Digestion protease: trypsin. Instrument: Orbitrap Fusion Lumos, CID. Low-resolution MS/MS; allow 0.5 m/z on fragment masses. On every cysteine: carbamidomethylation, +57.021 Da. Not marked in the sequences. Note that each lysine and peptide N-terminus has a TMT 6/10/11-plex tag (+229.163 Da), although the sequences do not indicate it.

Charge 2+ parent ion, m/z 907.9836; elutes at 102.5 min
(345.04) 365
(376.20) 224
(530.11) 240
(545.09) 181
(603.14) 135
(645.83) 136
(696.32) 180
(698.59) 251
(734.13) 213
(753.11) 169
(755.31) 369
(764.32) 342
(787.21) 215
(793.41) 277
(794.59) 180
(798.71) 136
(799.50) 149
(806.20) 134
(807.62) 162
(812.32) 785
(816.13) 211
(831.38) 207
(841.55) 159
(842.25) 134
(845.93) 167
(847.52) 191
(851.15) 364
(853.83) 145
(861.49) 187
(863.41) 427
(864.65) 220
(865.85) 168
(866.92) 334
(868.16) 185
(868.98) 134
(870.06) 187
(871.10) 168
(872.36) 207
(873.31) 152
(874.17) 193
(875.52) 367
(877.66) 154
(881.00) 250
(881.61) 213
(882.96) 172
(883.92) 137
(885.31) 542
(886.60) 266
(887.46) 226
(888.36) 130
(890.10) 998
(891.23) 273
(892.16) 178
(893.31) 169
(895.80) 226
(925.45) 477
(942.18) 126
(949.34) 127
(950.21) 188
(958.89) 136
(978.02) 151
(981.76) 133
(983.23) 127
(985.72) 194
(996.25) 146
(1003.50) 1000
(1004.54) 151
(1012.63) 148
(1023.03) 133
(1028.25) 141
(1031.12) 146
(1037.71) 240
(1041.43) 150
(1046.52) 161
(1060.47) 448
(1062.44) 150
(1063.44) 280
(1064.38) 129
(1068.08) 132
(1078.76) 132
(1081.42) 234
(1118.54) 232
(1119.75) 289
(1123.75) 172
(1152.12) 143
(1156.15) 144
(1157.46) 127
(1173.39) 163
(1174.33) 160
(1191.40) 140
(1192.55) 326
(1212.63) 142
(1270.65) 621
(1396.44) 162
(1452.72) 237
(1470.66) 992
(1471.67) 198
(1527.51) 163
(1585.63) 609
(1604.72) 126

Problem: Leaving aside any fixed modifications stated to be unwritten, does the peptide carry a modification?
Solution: None.

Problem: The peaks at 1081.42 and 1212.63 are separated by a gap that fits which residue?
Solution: Here the gap is 131.21, a match for methionine (M) with its residue mass of 131.04.

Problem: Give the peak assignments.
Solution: 345.04 = y3; 545.09 = y5; 603.14 = b3; 755.31 = y7; 812.32 = y8; 872.36 = b6-H2O; 925.45 = y9; 1003.50 = b7; 1004.54 = b7 13C; 1060.47 = b8; 1063.44 = y11-H2O; 1064.38 = y11-H2O 13C; 1081.42 = y11; 1157.46 = b9; 1212.63 = y12; 1270.65 = b10; 1452.72 = b12-H2O; 1470.66 = b12; 1471.67 = b12 13C; 1585.63 = b13

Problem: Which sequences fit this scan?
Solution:
1) ELMMGVLGPLSIDPN - very strong, 99%

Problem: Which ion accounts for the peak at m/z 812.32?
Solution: You are looking at y8 at m/z 812.32, which corresponds to the last 8 residues (GPLSIDPN), charge 1+.

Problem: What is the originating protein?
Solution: Microtubule-actin cross-linking factor 1 (A0A4X1VUN3), residues 4590 to 4604; it is shared, with other genes numbering 68.